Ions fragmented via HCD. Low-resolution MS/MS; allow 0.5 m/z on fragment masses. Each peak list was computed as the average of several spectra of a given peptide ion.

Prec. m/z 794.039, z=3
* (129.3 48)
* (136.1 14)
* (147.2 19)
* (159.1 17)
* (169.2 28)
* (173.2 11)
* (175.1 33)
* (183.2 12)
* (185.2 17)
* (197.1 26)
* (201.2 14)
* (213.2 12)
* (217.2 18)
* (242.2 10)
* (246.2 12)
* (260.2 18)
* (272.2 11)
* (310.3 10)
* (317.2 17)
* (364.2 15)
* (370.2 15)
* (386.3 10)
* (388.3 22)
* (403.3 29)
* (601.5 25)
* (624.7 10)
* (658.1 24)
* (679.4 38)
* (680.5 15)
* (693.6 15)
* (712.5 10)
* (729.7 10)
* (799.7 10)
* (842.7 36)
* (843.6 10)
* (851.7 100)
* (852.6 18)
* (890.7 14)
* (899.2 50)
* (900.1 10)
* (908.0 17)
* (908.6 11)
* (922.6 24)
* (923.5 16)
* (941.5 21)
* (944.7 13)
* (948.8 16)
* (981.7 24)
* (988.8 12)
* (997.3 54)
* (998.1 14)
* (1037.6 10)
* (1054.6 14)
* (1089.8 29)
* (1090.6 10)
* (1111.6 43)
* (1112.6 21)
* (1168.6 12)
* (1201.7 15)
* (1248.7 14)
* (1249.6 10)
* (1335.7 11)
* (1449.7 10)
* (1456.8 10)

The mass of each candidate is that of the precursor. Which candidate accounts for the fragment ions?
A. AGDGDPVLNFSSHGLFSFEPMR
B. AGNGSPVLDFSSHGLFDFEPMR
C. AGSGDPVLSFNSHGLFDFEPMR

C

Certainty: confident, 99%
Assignments: 175.1 -> y1, 403.3 -> y3, 679.4 -> y5, 941.5 -> y7, 1054.6 -> y8, 1111.6 -> y9, 1248.7 -> y10, 1335.7 -> y11, 1449.7 -> y12, 842.7 -> y14++, 899.2 -> y15++, 948.8 -> y16++, 997.3 -> y17++, 129.3 -> b2, 388.3 -> b5, 851.7 -> b17++, 386.3 -> y3-NH3, 1037.6 -> y8-NH3, 370.2 -> b5-H2O, 680.5 -> y5 iso1, 1112.6 -> y9 iso1, 1249.6 -> y10 iso1